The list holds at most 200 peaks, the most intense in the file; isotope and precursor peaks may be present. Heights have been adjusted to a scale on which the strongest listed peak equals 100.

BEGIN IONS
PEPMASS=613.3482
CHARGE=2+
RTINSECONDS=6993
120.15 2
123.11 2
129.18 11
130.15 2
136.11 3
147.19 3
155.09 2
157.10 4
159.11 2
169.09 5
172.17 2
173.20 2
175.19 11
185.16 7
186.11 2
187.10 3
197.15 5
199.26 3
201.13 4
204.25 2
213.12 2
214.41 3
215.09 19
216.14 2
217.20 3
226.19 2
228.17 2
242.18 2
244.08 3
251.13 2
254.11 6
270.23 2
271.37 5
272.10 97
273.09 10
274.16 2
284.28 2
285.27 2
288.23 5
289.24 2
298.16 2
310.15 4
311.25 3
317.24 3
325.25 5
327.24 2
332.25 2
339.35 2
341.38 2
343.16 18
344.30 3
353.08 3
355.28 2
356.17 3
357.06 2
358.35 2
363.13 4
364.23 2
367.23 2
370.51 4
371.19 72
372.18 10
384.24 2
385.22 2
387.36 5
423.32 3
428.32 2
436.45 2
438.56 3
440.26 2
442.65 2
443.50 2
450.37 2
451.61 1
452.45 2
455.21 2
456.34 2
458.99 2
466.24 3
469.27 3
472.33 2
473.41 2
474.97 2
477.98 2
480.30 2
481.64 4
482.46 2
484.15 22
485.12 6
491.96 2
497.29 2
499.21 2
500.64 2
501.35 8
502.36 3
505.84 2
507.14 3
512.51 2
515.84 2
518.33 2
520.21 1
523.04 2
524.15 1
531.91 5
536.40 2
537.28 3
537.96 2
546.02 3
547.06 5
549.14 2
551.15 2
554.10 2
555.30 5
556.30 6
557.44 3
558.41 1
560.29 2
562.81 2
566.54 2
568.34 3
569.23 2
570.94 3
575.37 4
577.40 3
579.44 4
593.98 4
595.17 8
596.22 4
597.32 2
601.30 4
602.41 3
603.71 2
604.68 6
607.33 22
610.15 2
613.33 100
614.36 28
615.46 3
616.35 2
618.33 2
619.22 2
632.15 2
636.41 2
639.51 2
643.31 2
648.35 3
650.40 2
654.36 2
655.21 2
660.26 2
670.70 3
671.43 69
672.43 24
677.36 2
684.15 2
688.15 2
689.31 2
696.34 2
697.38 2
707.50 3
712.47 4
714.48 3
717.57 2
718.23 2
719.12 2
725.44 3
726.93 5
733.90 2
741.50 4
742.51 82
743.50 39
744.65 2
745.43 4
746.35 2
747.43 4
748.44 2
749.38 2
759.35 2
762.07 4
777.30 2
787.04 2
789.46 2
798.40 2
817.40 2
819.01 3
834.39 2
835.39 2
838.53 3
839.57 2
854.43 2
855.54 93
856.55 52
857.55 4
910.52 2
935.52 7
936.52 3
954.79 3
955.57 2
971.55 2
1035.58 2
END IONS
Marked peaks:
m/z 147.19: y1+ +K
m/z 244.08: y2+ +P
m/z 671.43: y6+
m/z 855.54: y8+ +PS
m/z 371.19: b3+ +QNK
m/z 555.30: b5+ +PS
m/z 854.43: b8+ +SVI
m/z 129.18: y1-H2O+
m/z 537.28: b5-H2O+
m/z 215.09: a2+
m/z 343.16: a3+
m/z 672.43: y6+ M+1
m/z 856.55: y8+ M+1
Match: QNKPSSVIQPK
How sure: 0.35
Not ruled out: EQIIVEKNPR (0.05); something else (0.60)
More than one peptide fits the precursor and some of the fragments.
Precursor neutral mass: 1224.682 Da

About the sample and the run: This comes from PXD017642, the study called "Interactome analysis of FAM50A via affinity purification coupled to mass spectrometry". The biological source of the sample is Homo sapiens. Sample details: strain: HEK-293T/17; material: cells, whole-cell extract; extract: streptavidin affinity purification, on-bead tryptic digest. Protein digestion was performed with trypsin. Data were collected with HCD fragmentation on Orbitrap Fusion. The fragment scans are low resolution (about ±0.5 m/z).